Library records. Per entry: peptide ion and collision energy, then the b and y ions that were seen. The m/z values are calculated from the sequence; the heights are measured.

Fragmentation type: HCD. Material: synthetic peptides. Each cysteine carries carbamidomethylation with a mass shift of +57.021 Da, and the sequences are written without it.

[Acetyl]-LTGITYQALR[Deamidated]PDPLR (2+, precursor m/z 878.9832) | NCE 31
175.119 80 y1
314.171 599 b3
385.256 799 y3
427.255 270 b4
528.303 270 b5
597.336 999 y5
754.421 140 y6
890.462 400 b8
938.542 110 y8
1066.600 90 y9
1330.711 220 y11

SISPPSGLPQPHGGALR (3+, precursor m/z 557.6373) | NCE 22
201.123 304 b2
288.155 217 b3
466.757 87 y9++
551.809 43 y11++
595.325 87 y12++
643.852 999 y13++
692.378 739 y14++
735.894 869 y15++
932.506 43 y9

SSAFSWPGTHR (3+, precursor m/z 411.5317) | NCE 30
175.071 130 b2
175.119 150 y1
207.116 40 y3++
284.154 300 y5++
312.178 30 y2
377.193 40 y6++
393.177 20 b4
413.226 50 y3
420.709 20 y7++
470.247 230 y4
567.300 999 y5
753.379 70 y6
840.411 160 y7

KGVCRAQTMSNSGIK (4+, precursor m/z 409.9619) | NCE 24
147.113 60 y1
202.629 40 y4++
260.197 30 y2
301.166 60 b5++
303.166 20 y6++
317.218 130 y3
336.684 30 b6++
373.851 30 b10+++
400.713 220 b7++
404.250 190 y4
440.876 20 b12+++
451.237 999 b8++
516.758 200 b9++
518.293 110 y5
560.273 130 b10++
605.325 330 y6
617.295 120 b11++
736.366 10 y7

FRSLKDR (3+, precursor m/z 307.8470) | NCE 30
175.119 829 y1
196.108 60 b3++
209.624 30 y3++
266.166 20 y4++
290.146 999 y2
304.177 420 b2
309.682 30 y5++
387.733 210 y6++
391.209 599 b3
418.241 639 y3
504.293 140 b4
531.325 40 y4
618.357 60 y5

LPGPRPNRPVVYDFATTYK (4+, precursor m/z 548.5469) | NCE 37
147.113 535 y1
211.144 54 b2
310.176 571 y2
411.224 250 y3
444.762 18 b8++
512.271 357 y4
542.822 36 b10++
583.309 232 y5
592.357 71 b11++
642.007 54 y16+++
661.015 321 y17+++
673.888 36 b12++
693.365 999 y18+++
730.377 161 y6
731.402 892 b13++
732.415 268 b7
804.936 107 b14++
835.930 54 y14++
840.454 36 b15++
845.404 89 y7
941.502 36 b17++
1008.467 36 y8
1107.536 18 y9
1303.657 18 y11

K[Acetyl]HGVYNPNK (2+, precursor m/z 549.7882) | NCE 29
147.113 519 y1
308.172 999 b2
358.208 480 y3
464.262 100 b4
464.735 400 y8++
627.325 130 b5
635.315 70 y5
741.368 679 b6
791.405 649 y7
928.464 90 y8
952.464 100 b8